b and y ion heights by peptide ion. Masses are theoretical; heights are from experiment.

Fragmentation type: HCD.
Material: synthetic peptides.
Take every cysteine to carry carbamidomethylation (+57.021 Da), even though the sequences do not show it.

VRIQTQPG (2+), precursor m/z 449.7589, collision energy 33
{173.092, 999} [y_2]
{249.163, 10} [b_4(2+)]
{256.177, 60} [b_2]
{299.687, 30} [b_5(2+)]
{369.261, 40} [b_3]
{497.319, 180} [b_4]
{598.367, 140} [b_5]
{726.426, 539} [b_6]

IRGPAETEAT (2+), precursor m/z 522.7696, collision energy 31
{120.066, 400} [y_1]
{191.103, 210} [y_2]
{248.156, 20} [b_5(2+)]
{270.192, 50} [b_2]
{312.677, 30} [b_6(2+)]
{327.214, 10} [b_3]
{363.201, 90} [b_7(2+)]
{427.722, 90} [b_8(2+)]
{463.241, 30} [b_9(2+)]
{495.304, 150} [b_5]
{624.346, 430} [b_6]
{725.394, 340} [b_7]
{854.437, 999} [b_8]
{925.474, 290} [b_9]

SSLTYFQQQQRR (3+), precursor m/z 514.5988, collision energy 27
{175.071, 100} [b_2]
{288.155, 10} [b_3]
{389.203, 30} [b_4]
{422.231, 30} [y_6(2+)]
{495.765, 160} [y_7(2+)]
{577.297, 440} [y_8(2+)]
{627.821, 999} [y_9(2+)]
{684.363, 609} [y_10(2+)]
{727.879, 100} [y_11(2+)]

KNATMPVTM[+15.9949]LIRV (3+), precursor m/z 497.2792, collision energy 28
{118.086, 350} [y_1]
{274.187, 110} [y_2]
{322.165, 120} [b_6(2+)]
{324.199, 50} [y_5(2+)]
{371.699, 30} [b_7(2+)]
{374.723, 290} [y_6(2+)]
{387.271, 220} [y_3]
{415.230, 70} [b_4]
{422.223, 90} [b_8(2+)]
{472.784, 230} [y_8(2+)]
{495.741, 40} [b_9(2+)]
{500.355, 330} [y_4]
{538.304, 50} [y_9(2+)]
{546.270, 999} [b_5]
{624.346, 60} [y_11(2+)]
{647.391, 270} [y_5]
{681.368, 60} [y_12(2+)]
{686.876, 70} [b_12(2+)]
{742.392, 300} [b_7]
{748.439, 629} [y_6]
{843.439, 50} [b_8]
{847.507, 40} [y_7]
{944.560, 40} [y_8]
{990.475, 50} [b_9]

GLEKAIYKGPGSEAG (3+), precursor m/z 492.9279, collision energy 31
{147.076, 999} [y_2]
{171.113, 480} [b_2]
{300.155, 110} [b_3]
{428.250, 140} [b_4]
{499.287, 619} [b_5]
{557.816, 140} [b_11(2+)]
{574.247, 40} [y_7]
{601.332, 200} [b_12(2+)]
{612.372, 719} [b_6]
{665.854, 709} [b_13(2+)]
{702.342, 110} [y_8]
{775.435, 430} [b_7]
{865.405, 30} [y_9]
{960.551, 40} [b_9]